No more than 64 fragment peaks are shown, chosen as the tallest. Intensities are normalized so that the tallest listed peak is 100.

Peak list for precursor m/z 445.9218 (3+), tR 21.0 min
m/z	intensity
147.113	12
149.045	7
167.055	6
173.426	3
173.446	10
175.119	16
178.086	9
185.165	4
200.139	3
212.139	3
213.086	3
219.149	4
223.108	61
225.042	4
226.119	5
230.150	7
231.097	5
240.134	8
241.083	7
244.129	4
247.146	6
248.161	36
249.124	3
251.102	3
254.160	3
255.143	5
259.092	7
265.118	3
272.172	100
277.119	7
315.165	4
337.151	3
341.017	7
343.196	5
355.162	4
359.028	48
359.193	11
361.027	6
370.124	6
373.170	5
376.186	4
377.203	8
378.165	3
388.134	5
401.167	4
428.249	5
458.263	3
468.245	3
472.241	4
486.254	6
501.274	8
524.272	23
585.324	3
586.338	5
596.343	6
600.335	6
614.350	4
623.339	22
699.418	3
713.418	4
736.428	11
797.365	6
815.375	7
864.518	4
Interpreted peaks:
mz,ion
147.113,y(1)
230.150,y(2)-H2O
248.161,y(2)
343.196,b(3)
355.162,internal KDE-H2O
359.193,y(3)-H2O
373.170,internal KDE
376.186,internal VFE
377.203,y(3)
378.165,internal FET
472.241,b(4)
486.254,internal DEKI
524.272,y(4)
600.335,b(5)
623.339,y(5)
713.418,b(6)
736.428,y(6)
864.518,y(7)
Proposed peptide: VKDEKIVFETK - 99%
Modified residues: none; Molecular formula: C61H102N14O19; Explained intensity: 29%; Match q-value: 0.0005; Protein's organism: Clostridioides difficile; Precursor neutral mass: 1334.744 Da; Residues whose order the peaks leave open: V1-D3

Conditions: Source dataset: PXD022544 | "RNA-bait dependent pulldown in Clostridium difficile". Sample species: Clostridioides difficile 630. The sample: strain: 630; material: cell lysate; extract: RNA-bait pull-down eluate (streptavidin beads). enzyme=trypsin. Spectra were acquired by HCD fragmentation; the instrument was Orbitrap Fusion.